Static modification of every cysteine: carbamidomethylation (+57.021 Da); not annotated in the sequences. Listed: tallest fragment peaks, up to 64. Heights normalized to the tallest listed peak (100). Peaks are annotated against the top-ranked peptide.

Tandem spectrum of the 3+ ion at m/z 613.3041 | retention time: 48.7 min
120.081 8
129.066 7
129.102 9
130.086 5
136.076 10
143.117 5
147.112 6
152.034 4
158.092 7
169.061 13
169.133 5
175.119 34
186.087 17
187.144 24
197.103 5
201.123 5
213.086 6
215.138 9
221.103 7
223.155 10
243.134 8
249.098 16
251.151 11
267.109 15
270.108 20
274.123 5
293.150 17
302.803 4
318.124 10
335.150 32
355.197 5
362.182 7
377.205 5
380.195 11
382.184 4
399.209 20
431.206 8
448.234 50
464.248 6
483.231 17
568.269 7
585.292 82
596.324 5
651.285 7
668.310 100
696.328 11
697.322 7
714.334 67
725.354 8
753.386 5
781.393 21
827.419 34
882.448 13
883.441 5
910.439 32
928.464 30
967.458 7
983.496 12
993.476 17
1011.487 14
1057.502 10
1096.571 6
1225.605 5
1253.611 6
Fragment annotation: 158.092 a2, 169.061 b2-NH3, 175.119 y1, 186.087 b2, 187.144 int. TL-CO, 215.138 int. TL, 223.155 int. HL-CO, 243.134 int. IE, 249.098 int. EH-H2O, 251.151 int. HL, 267.109 int. EH, 270.108 int. PGD, 274.123 int. LC, 293.150 y4^2, 318.124 y2-NH3, 335.150 y2, 362.182 int. LEH-H2O, 380.195 int. LEH, 382.184 b4-NH3, 399.209 b4, 431.206 y3-NH3, 448.234 y3, 568.269 y4-NH3, 585.292 y4, 651.285 b7-NH3, 668.310 b7, 696.328 y5-H2O, 714.334 y5, 781.393 b8, 827.419 y6, 882.448 a9, 910.439 b9, 928.464 y7, 983.496 a10, 993.476 b10-H2O, 1011.487 b10, 1057.502 y8, 1253.611 b12
Candidates, best first:
- GQGRPGDIETLEHLCR	0.99
Formula: C75H124N26O26S | Precursor error: +0.2 ppm | Matched intensity: 83% | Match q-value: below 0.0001 | Organism: Proteus mirabilis | Residues whose order the peaks leave open: G1-Q2, G3-R4, P5-D7

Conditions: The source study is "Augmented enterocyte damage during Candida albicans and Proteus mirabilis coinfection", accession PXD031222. The study's record names Candida albicans and Proteus mirabilis HI4320. Sample details: strain: HI4320; medium: KBM cell culture medium; treatment: none (unconditioned medium); time: 5 h. Digestion enzyme: trypsin. These spectra were measured on Q Exactive HF.